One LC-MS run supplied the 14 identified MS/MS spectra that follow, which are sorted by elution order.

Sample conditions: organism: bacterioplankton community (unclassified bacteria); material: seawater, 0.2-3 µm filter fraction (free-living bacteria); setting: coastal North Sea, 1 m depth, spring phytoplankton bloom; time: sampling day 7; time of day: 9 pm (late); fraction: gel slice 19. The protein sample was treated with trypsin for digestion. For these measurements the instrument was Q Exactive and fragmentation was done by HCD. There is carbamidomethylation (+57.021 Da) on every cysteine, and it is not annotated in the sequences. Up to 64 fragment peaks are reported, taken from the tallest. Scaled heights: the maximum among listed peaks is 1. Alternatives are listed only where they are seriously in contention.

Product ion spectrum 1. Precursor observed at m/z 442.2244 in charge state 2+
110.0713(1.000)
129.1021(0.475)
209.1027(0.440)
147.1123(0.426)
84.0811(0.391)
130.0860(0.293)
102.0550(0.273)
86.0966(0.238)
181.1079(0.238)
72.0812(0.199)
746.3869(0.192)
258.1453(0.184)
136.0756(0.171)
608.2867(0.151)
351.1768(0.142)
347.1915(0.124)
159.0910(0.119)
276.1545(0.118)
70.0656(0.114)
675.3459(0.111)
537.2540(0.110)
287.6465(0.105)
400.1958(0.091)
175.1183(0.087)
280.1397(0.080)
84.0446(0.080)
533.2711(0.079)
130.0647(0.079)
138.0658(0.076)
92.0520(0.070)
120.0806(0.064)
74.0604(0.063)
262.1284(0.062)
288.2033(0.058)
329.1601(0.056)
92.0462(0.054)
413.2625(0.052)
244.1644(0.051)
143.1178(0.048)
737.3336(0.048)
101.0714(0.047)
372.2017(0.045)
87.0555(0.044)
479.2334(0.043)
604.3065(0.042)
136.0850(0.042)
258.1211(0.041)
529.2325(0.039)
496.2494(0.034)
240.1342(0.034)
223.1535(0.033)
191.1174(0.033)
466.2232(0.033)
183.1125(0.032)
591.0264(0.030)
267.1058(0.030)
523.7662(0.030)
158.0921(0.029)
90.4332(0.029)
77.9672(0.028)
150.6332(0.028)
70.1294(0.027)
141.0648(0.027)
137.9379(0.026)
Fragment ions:
147.1123 → y1 +K
276.1545 → y2 +E
347.1915 → y3 +A
533.2711 → y4 +W
604.3065 → y5 +A
675.3459 → y6 +A
746.3869 → y7 +A
209.1027 → b2 +HA
280.1397 → b3 +A
351.1768 → b4 +A
537.2540 → b5 +W
608.2867 → b6 +A
737.3336 → b7 +E
129.1021 → y1-H2O
130.0860 → y1-NH3
258.1453 → y2-H2O
262.1284 → b3-H2O
181.1079 → a2
258.1211 → internal AW
329.1601 → internal AAW
400.1958 → internal AAAW
84.0446 → Imm-E-H2O
84.0811 → Imm-K-NH3
102.0550 → Imm-E
110.0713 → Imm-H
159.0910 → Imm-W
Shortlist:
#1 HAAAWAEK: 99%
Molecular formula: C40H58N12O11 | Explained intensity: 70% | Measured neutral mass: 882.434 Da

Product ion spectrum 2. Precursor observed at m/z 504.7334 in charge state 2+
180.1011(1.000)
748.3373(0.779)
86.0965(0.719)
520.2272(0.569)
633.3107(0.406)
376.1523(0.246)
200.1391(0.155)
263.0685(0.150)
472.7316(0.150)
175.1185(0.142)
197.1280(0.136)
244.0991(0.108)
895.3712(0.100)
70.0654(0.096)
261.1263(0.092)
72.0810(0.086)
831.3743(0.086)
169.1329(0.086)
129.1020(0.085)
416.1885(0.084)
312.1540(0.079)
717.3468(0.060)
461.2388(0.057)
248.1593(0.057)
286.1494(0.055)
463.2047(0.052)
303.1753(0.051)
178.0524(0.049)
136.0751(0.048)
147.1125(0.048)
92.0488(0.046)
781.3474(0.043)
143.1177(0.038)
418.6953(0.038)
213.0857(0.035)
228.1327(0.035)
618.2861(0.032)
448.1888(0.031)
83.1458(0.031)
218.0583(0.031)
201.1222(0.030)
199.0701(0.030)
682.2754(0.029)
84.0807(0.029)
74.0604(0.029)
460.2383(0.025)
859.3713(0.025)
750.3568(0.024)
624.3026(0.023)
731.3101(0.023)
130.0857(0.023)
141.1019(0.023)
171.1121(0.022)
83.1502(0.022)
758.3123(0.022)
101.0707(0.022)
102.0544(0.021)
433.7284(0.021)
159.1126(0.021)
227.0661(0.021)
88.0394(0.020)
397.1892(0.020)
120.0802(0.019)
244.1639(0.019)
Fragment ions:
175.1185 → y1 +R
303.1753 → y2 +Q
463.2047 → y3 +C
520.2272 → y4 +G
633.3107 → y5 +I
748.3373 → y6 +D
895.3712 → y7 +M[+15.9949]
448.1888 → y7^2
261.1263 → b2 +LM[+15.9949]
376.1523 → b3 +D
286.1494 → y2-NH3
731.3101 → y6-NH3
831.3743 → y7-CH4SO
416.1885 → y7-CH4SO^2
197.1280 → b2-CH4SO
312.1540 → b3-CH4SO
472.7316 → prec-CH4SO^2
143.1177 → internal IG-CO
171.1121 → internal IG
218.0583 → internal GC
263.0685 → internal M[+15.9949]D
86.0965 → Imm-L/I
88.0394 → Imm-D
101.0707 → Imm-Q
Shortlist:
#1 LM[+15.9949]DIGCQR: 99%
Molecular formula: C39H69N13O14S2 | Explained intensity: 60% | Measured neutral mass: 1007.452 Da

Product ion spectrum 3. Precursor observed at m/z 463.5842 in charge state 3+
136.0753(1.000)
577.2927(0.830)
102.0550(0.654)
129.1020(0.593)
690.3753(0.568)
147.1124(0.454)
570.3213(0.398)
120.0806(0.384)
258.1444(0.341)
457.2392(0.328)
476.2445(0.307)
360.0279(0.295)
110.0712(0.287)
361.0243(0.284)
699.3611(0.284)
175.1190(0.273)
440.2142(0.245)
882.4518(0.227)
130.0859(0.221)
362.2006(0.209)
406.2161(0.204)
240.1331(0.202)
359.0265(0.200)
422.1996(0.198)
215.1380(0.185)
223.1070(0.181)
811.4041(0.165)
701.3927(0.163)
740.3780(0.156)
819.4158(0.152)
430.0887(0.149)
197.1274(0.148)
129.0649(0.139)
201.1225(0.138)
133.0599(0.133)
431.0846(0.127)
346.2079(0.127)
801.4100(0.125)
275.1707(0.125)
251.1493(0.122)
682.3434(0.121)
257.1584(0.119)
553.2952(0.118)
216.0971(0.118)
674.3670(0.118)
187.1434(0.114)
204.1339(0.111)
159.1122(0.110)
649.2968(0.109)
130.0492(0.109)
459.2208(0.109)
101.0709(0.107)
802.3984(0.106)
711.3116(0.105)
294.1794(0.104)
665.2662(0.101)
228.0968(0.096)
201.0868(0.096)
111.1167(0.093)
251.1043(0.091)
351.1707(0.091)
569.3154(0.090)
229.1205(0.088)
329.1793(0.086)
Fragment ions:
147.1124 → y1 +K
275.1707 → y2 +Q
362.2006 → y3 +S
476.2445 → y4 +N
577.2927 → y5 +T
690.3753 → y6 +I
819.4158 → y7 +E
258.1444 → b2 +KE
329.1793 → b3 +A
457.2392 → b4 +Q
229.1205 → b4^2
570.3213 → b5 +L
699.3611 → b6 +E
129.1020 → y1-H2O
130.0859 → y1-NH3
257.1584 → y2-H2O
459.2208 → y4-NH3
801.4100 → y7-H2O
802.3984 → y7-NH3
240.1331 → b2-H2O
440.2142 → b4-NH3
553.2952 → b5-NH3
682.3434 → b6-NH3
101.0709 → Imm-Q
102.0550 → Imm-E
Shortlist:
#1 KEAQLEITNSQK: 99%
Molecular formula: C58H101N17O22 | Explained intensity: 50% | Measured neutral mass: 1387.731 Da

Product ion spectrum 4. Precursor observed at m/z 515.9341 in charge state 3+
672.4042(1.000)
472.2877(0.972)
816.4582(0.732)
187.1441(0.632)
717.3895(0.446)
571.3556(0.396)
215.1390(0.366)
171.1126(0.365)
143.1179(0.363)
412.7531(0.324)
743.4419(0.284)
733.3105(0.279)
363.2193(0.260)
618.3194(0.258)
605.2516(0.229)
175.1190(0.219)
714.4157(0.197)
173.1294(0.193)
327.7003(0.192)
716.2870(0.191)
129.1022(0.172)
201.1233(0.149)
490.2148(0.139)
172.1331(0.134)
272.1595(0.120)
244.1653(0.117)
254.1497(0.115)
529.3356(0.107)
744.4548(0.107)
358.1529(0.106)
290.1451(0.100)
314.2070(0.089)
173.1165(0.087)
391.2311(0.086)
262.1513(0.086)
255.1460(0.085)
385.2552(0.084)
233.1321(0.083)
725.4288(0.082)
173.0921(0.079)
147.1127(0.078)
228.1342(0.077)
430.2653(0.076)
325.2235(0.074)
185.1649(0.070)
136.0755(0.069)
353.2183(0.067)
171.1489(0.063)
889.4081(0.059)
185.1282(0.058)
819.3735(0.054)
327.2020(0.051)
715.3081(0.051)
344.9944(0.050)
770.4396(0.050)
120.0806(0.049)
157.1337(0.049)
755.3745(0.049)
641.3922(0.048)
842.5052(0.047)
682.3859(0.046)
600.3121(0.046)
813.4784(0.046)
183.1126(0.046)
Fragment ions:
175.1190 → y1 +R
290.1451 → y2 +D
605.2516 → y5 +DAE
733.3105 → y6 +Q
889.4081 → y8 +GV
430.2653 → b4
529.3356 → b5 +V
714.4157 → b7 +QG
813.4784 → b8 +V
715.3081 → y6-H2O
716.2870 → y6-NH3
358.1529 → y6-H2O^2
Shortlist:
#1 KTSIVQGVQDAEDR: 90%
Molecular formula: C63H108N20O25 | Explained intensity: 15% | Measured neutral mass: 1544.780 Da

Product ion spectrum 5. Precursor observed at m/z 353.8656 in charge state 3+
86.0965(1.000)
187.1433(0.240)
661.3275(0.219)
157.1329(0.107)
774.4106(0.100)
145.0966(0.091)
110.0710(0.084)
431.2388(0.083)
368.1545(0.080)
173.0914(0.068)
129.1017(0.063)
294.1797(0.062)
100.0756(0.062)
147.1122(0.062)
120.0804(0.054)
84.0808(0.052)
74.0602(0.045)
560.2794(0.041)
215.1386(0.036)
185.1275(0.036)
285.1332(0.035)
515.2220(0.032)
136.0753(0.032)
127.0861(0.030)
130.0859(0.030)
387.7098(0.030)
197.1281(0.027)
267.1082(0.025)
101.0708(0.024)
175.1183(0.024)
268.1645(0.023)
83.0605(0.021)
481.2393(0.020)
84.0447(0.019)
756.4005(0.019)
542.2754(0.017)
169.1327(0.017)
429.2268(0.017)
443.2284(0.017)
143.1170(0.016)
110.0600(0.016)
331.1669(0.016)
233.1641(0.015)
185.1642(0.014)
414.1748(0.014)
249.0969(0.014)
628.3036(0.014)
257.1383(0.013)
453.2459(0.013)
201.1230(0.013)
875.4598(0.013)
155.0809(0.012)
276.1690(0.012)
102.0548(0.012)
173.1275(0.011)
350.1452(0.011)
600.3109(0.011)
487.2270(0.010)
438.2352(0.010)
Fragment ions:
147.1122 → y1 +K
74.0602 → y1^2
294.1797 → y2 +F
431.2388 → y3 +H
560.2794 → y4 +E
661.3275 → y5 +T
331.1669 → y5^2
774.4106 → y6 +L
387.7098 → y6^2
875.4598 → y7 +T
438.2352 → y7^2
185.1275 → b2 +IA
129.1017 → y1-H2O
130.0859 → y1-NH3
276.1690 → y2-H2O
542.2754 → y4-H2O
756.4005 → y6-H2O
429.2268 → y7-H2O^2
268.1645 → b3-H2O
157.1329 → a2
145.0966 → internal AT-CO
155.0809 → internal AT-H2O
173.0914 → internal AT
187.1433 → internal TL-CO
197.1281 → internal TL-H2O
215.1386 → internal TL
249.0969 → internal EH-H2O
257.1383 → internal HF-CO
267.1082 → internal EH
285.1332 → internal HF
350.1452 → internal TEH-H2O
368.1545 → internal TEH
414.1748 → internal EHF
481.2393 → internal LTEH
515.2220 → internal TEHF
84.0447 → Imm-E-H2O
84.0808 → Imm-K-NH3
86.0965 → Imm-L/I
102.0548 → Imm-E
110.0710 → Imm-H
120.0804 → Imm-F
Shortlist:
#1 IATLTEHFK: 99%
Molecular formula: C49H78N12O14 | Explained intensity: 89% | Measured neutral mass: 1058.575 Da

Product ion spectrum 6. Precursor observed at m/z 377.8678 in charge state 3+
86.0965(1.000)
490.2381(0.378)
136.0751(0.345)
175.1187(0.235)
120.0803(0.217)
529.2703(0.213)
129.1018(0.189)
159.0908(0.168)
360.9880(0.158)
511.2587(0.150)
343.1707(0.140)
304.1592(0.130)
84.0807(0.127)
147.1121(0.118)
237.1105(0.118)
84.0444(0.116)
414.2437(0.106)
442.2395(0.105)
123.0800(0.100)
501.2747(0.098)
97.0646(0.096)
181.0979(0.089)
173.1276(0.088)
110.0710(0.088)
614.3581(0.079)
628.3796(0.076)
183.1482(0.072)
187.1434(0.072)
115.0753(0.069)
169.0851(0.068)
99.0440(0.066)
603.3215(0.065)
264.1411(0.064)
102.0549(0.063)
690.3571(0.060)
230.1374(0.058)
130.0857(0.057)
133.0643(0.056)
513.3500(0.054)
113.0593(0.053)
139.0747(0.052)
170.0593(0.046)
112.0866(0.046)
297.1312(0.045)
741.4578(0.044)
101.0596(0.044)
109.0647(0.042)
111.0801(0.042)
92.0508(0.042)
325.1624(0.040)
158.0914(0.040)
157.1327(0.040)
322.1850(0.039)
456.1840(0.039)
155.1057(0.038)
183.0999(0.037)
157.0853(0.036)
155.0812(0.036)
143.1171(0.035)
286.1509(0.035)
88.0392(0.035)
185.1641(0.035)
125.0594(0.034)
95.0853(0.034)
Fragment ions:
175.1187 → y1 +R
304.1592 → y2 +E
490.2381 → y3 +W
603.3215 → y4 +L
690.3571 → y5 +S
286.1509 → b2 +RE
343.1707 → b3 +G
442.2395 → b4 +V
529.2703 → b5 +S
158.0914 → y1-NH3
237.1105 → y3-NH3^2
325.1624 → b3-H2O
511.2587 → b5-H2O
414.2437 → a4
501.2747 → a5
84.0444 → Imm-E-H2O
86.0965 → Imm-L/I
102.0549 → Imm-E
112.0866 → Imm-R-NH3
159.0908 → Imm-W
Shortlist:
#1 REGVSLWER: 99%
Molecular formula: C49H78N16O15 | Explained intensity: 50% | Measured neutral mass: 1130.582 Da

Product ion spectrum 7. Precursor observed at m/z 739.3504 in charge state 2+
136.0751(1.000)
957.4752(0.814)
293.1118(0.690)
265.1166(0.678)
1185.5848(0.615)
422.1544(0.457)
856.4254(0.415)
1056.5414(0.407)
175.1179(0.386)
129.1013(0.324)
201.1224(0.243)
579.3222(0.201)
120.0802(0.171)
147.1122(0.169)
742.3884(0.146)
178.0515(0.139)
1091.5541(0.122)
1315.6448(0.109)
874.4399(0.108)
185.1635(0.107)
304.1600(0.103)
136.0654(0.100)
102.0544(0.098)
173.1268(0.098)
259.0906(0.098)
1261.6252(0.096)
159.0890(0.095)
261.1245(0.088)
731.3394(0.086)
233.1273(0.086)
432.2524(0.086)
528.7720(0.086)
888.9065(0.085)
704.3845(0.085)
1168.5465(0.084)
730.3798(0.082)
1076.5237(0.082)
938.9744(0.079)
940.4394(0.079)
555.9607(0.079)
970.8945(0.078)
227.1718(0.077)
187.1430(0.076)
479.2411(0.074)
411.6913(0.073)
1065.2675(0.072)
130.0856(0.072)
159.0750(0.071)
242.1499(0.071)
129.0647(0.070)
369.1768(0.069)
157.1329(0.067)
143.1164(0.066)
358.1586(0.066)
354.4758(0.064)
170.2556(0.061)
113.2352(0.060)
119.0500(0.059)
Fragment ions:
175.1179 → y1 +R
304.1600 → y2 +E
432.2524 → y3 +K
579.3222 → y4 +F
742.3884 → y5 +Y
856.4254 → y6 +N
957.4752 → y7 +T
479.2411 → y7^2
1056.5414 → y8 +V
528.7720 → y8^2
1185.5848 → y9 +E
293.1118 → b2 +YE
422.1544 → b3 +E
940.4394 → y7-NH3
265.1166 → a2
173.1268 → internal VT-CO
201.1224 → internal VT
259.0906 → internal EE
358.1586 → internal EEV
102.0544 → Imm-E
120.0802 → Imm-F
136.0751 → Imm-Y
Shortlist:
#1 YEEVTNYFKER: 99%
Molecular formula: C67H96N16O22 | Explained intensity: 68% | Measured neutral mass: 1476.686 Da

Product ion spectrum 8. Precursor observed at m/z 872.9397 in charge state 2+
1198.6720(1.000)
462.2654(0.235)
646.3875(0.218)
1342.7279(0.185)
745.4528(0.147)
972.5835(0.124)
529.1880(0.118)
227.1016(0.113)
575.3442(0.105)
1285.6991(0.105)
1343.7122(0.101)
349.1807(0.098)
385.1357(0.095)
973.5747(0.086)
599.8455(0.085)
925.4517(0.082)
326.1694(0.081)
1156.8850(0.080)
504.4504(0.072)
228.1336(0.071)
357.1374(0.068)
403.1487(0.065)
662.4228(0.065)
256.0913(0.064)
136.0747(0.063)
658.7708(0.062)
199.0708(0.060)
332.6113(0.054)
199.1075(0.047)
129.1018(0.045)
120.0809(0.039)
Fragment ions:
349.1807 → y3 +SSR
462.2654 → y4 +L
575.3442 → y5 +I
646.3875 → y6 +A
745.4528 → y7 +V
972.5835 → y9 +VQ
1198.6720 → y11 +PE
599.8455 → y11^2
1285.6991 → y12 +S
1342.7279 → y13 +G
403.1487 → b4
385.1357 → b4-H2O
529.1880 → b6-H2O
199.1075 → internal PE-CO
227.1016 → internal PE
228.1336 → internal VQ
326.1694 → internal PEV
Shortlist:
#1 EGDTGSPEVQVAILSSR: 99%
Molecular formula: C72H121N21O29 | Explained intensity: 75% | Measured neutral mass: 1743.865 Da

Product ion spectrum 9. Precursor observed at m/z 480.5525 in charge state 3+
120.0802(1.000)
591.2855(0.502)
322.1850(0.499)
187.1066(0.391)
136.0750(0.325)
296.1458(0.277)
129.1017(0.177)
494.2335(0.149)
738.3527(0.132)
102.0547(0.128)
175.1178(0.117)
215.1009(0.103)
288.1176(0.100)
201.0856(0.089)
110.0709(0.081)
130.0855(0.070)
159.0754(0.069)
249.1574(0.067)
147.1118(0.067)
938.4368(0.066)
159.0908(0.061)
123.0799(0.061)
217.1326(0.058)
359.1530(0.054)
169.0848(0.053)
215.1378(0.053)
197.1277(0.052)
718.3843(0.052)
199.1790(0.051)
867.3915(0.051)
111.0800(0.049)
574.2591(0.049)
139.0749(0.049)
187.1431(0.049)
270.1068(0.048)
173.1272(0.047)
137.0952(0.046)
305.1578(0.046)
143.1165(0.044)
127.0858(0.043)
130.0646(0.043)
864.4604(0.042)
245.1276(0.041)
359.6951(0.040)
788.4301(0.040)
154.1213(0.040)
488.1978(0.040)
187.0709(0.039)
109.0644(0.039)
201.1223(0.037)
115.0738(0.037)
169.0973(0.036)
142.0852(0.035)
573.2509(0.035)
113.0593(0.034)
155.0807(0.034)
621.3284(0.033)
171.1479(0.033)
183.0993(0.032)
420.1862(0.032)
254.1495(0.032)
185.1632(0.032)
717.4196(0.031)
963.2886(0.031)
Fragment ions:
175.1178 → y1 +R
322.1850 → y2 +F
494.2335 → y4 +GD
591.2855 → y5 +P
296.1458 → y5^2
738.3527 → y6 +F
867.3915 → y7 +E
938.4368 → y8 +A
215.1009 → b2 +DV
573.2509 → b6
305.1578 → y2-NH3
420.1862 → y3-NH3
574.2591 → y5-NH3
187.1066 → a2
127.0858 → internal PG-CO
155.0807 → internal PG
159.0754 → internal TG
173.1272 → internal VT-CO
187.0709 → internal GE
201.0856 → internal EA
201.1223 → internal VT
217.1326 → internal FP-CO
245.1276 → internal FP
270.1068 → internal PGD
288.1176 → internal TGE
359.1530 → internal TGEA
102.0547 → Imm-E
120.0802 → Imm-F
Shortlist:
#1 DVTGEAEFPGDFR: 99%
Molecular formula: C63H90N16O23 | Explained intensity: 67% | Measured neutral mass: 1438.636 Da

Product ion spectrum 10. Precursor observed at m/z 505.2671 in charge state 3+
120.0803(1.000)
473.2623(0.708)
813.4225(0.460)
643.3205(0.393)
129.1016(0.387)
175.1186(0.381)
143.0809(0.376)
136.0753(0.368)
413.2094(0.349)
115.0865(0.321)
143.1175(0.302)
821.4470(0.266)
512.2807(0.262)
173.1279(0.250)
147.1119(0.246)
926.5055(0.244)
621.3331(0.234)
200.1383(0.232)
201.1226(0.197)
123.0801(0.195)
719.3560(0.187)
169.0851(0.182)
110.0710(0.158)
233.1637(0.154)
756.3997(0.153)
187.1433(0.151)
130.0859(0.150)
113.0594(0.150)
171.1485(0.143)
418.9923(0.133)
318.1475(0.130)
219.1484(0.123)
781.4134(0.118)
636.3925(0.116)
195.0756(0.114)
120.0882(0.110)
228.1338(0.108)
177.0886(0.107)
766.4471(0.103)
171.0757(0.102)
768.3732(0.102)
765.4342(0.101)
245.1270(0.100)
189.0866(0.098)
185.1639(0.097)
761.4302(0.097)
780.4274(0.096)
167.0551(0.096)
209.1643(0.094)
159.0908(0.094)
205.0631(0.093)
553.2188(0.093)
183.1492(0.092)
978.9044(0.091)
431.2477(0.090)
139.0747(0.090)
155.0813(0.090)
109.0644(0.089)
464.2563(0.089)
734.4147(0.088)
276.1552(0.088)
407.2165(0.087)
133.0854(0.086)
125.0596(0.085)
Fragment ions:
147.1119 → y1 +K
276.1552 → y2 +E
413.2094 → y3 +H
512.2807 → y4 +V
643.3205 → y5 +M
756.3997 → y6 +L
813.4225 → y7 +G
407.2165 → y7^2
926.5055 → y8 +L
143.0809 → b2 +AA
129.1016 → y1-H2O
130.0859 → y1-NH3
115.0865 → a2
318.1475 → internal M[+15.9949]GI
110.0710 → Imm-H
Shortlist:
#1 AAQM[+15.9949]GILGLMVHEK: 99%
Molecular formula: C65H112N18O19S2 | Explained intensity: 31% | Measured neutral mass: 1512.779 Da

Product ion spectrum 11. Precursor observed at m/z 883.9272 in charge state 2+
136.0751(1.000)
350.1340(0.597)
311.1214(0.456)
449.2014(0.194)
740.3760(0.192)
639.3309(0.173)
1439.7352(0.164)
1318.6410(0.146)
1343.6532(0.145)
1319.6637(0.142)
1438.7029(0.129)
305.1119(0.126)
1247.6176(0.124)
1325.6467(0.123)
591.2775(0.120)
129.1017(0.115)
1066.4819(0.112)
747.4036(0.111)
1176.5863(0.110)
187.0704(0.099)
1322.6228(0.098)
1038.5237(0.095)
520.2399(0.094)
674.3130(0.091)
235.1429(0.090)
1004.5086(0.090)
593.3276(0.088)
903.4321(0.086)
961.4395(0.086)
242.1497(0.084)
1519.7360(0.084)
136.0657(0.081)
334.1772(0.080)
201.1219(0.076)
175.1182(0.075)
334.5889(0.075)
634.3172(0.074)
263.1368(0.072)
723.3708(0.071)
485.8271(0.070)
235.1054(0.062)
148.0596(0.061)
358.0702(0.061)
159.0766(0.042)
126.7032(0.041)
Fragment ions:
148.0596 → y1 +E
311.1214 → y2 +Y
639.3309 → y5 +KSL
740.3760 → y6 +T
903.4321 → y7 +Y
1004.5086 → y8 +T
1176.5863 → y10 +TA
1247.6176 → y11 +A
1318.6410 → y12 +A
187.0704 → b2 +DA
350.1340 → b3 +Y
449.2014 → b4 +V
520.2399 → b5 +A
591.2775 → b6 +A
1343.6532 → b13
674.3130 → b7-H2O
1325.6467 → b13-H2O
1438.7029 → b14-H2O
159.0766 → a2
201.1219 → internal SL
235.1054 → internal AY
235.1429 → internal YV-CO
242.1497 → internal VAA
263.1368 → internal YV
334.1772 → internal AYV
136.0751 → Imm-Y
Shortlist:
#1 DAYVAATATYTKSLYE: 99%
Molecular formula: C80H119N17O28 | Explained intensity: 72% | Measured neutral mass: 1765.840 Da

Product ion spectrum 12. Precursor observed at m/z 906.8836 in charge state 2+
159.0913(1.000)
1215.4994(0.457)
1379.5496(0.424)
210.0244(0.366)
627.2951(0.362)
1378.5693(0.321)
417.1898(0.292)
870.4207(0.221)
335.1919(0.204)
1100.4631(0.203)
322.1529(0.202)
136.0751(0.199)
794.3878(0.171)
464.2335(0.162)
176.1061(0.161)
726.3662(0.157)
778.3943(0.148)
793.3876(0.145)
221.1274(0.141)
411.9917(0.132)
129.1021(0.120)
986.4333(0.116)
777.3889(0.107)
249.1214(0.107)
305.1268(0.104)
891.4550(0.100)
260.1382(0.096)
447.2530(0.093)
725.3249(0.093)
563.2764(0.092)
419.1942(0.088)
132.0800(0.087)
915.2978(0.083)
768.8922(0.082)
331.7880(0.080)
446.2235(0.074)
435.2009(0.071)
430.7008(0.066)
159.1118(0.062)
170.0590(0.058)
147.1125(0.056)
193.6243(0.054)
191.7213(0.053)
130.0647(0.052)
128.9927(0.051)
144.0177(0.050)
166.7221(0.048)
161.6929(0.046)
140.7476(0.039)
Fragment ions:
147.1125 → y1 +K
335.1919 → y3 +TS
464.2335 → y4 +E
627.2951 → y5 +Y
726.3662 → y6 +V
870.4207 → y8 +GS
1100.4631 → y10 +DD
1215.4994 → y11 +D
1378.5693 → y12 +Y
249.1214 → b2 +FT
435.2009 → b3 +W
129.1021 → y1-H2O
446.2235 → y4-H2O
417.1898 → b3-H2O
221.1274 → a2
136.0751 → Imm-Y
159.0913 → Imm-W
Shortlist:
#1 FTWYDDDGSVYETSK: 99%
Molecular formula: C82H109N17O30 | Explained intensity: 54% | Measured neutral mass: 1811.753 Da

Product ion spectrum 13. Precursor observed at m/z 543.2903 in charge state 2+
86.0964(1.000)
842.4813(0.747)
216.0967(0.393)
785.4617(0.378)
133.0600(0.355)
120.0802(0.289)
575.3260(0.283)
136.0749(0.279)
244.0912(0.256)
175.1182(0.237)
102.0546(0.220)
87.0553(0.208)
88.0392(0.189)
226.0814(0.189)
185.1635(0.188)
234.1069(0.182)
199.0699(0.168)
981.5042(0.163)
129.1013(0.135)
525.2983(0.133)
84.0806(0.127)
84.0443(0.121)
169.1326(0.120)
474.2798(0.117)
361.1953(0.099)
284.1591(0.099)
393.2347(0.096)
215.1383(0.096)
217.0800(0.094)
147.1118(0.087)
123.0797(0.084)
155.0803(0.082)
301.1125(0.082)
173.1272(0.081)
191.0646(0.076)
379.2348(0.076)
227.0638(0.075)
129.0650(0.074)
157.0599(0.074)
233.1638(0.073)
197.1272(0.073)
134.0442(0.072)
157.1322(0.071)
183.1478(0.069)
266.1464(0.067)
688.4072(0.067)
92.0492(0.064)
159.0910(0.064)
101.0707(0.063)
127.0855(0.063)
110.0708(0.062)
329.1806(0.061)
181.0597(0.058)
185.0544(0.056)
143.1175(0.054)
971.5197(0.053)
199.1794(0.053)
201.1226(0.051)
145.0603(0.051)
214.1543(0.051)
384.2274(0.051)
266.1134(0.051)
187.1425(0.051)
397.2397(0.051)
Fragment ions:
175.1182 → y1 +R
361.1953 → y2 +W
474.2798 → y3 +L
575.3260 → y4 +T
688.4072 → y5 +L
785.4617 → y6 +P
393.2347 → y6^2
842.4813 → y7 +G
971.5197 → y8 +E
244.0912 → b2 +NE
301.1125 → b3 +G
384.2274 → y6-H2O^2
226.0814 → b2-H2O
227.0638 → b2-NH3
87.0553 → a1
216.0967 → a2
127.0855 → internal GP-CO
155.0803 → internal GP
187.1425 → internal LT-CO
197.1272 → internal LT-H2O
215.1383 → internal LT
84.0443 → Imm-E-H2O
86.0964 → Imm-L/I
102.0546 → Imm-E
159.0910 → Imm-W
Shortlist:
#1 NEGPLTLWR: 99%
Molecular formula: C49H76N14O14 | Explained intensity: 55% | Measured neutral mass: 1084.566 Da

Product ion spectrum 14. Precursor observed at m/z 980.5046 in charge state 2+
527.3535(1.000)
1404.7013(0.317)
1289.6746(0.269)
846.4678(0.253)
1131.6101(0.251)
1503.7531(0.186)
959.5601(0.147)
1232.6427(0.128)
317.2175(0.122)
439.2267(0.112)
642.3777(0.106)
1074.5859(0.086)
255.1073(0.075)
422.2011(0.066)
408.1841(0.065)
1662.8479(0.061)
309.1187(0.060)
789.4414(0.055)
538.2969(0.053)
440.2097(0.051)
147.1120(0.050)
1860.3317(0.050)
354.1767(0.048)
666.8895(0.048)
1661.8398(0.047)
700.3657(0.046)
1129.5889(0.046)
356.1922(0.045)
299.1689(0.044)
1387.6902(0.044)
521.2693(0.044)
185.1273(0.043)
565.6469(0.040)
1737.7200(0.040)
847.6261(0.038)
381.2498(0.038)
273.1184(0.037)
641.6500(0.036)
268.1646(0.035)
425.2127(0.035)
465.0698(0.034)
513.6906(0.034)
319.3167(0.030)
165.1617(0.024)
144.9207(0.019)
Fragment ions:
147.1120 → y1 +K
317.2175 → y3 +GL
527.3535 → y5 +PL
642.3777 → y6 +D
789.4414 → y7 +F
846.4678 → y8 +G
959.5601 → y9 +I
1074.5859 → y10 +D
1131.6101 → y11 +G
1232.6427 → y12 +T
1289.6746 → y13 +G
1404.7013 → y14 +D
1503.7531 → y15 +V
1661.8398 → y17 +GT
185.1273 → b2 +LA
299.1689 → b3 +N
356.1922 → b4 +G
1387.6902 → y14-NH3
439.2267 → b5-H2O
440.2097 → b5-NH3
538.2969 → b6-H2O
255.1073 → internal NGT-H2O
268.1646 → internal PLG
273.1184 → internal NGT
381.2498 → internal PLGL
1662.8479 → y17 M+1
Shortlist:
#1 LANGTVDGTGDIGFDPLGLK: 99%
Molecular formula: C86H138N22O30 | Explained intensity: 82% | Measured neutral mass: 1958.995 Da